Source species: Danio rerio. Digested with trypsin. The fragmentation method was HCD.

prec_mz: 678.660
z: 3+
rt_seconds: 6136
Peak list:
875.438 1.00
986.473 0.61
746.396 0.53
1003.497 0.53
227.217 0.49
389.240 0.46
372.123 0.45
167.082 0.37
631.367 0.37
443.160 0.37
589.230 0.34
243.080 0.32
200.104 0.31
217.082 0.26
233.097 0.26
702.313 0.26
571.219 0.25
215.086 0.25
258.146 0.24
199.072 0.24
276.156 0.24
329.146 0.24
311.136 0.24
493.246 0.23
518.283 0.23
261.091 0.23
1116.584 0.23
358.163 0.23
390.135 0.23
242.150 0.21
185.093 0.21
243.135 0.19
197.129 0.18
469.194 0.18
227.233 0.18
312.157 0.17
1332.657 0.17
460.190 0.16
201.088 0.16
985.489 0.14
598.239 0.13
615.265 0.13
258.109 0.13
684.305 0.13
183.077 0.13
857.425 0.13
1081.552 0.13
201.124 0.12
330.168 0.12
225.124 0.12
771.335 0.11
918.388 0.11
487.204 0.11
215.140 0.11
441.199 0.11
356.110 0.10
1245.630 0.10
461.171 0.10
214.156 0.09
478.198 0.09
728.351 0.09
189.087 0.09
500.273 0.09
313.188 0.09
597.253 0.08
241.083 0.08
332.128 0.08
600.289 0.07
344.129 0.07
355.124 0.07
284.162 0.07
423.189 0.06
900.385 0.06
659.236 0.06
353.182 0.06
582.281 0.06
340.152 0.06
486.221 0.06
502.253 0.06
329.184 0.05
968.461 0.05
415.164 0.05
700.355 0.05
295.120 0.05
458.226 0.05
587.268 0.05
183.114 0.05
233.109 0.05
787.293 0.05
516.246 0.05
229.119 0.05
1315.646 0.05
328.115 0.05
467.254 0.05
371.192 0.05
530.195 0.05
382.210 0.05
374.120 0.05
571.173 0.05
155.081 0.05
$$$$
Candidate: EMEAQISELQEDLELEK
Certainty: confident
Other contenders: none
PTMs: none
Chemical formula: C85H140N20O35S
Calculated monoisotopic mass: 2032.9511 Da
Intensity explained: 76%
Backbone bonds with an ion: 14 of 16
Protein: Myosin-9a isoform X1 (myh9a, A0A8M2BD16)
Species: Danio rerio
Ions assigned:
ion	m/z
y_2	276.156
y_3	389.240
y_4	518.283
y_5	631.367
y_6	746.396
y_7	875.438
y_8	1003.497
y_8++	502.253
y_9	1116.584
y_10	1245.630
y_11	1332.657
b_2	261.091
b_3	390.135
b_4	461.171
b_5	589.230
b_6	702.313
b_8	918.388
y_2-H2O	258.146
y_4-H2O	500.273
y_7-H2O	857.425
y_8-H2O	985.489
y_8-NH3	986.473
y_8-H2O++	493.246
b_2-H2O	243.080
b_3-H2O	372.123
b_4-H2O	443.160
b_5-H2O	571.219
b_6-H2O	684.305
b_7-H2O	771.335
b_8-H2O	900.385
a_2	233.097
int. EA-H2O	183.077
int. IS-H2O	183.114
int. SE-CO	189.087
int. SE-H2O	199.072
int. AQ	200.104
int. EA	201.088
int. IS	201.124
int. QI-CO	214.156
int. EL-CO	215.140
int. SE	217.082
int. EL-H2O	225.124
int. DL	229.119
int. QI	242.150
int. EL	243.135
int. QE	258.109
int. EAQ-H2O	311.136
int. ISE-H2O	312.157
int. AQI	313.188
int. EAQ	329.146
int. QIS	329.184
int. ISE	330.168
int. MEA	332.128
int. EDL-H2O	340.152
int. ELQ-H2O	353.182
int. EDL	358.163
int. ELQ	371.192
int. QISE	458.226
int. MEAQ	460.190
int. LQED	486.221
int. EDLE	487.204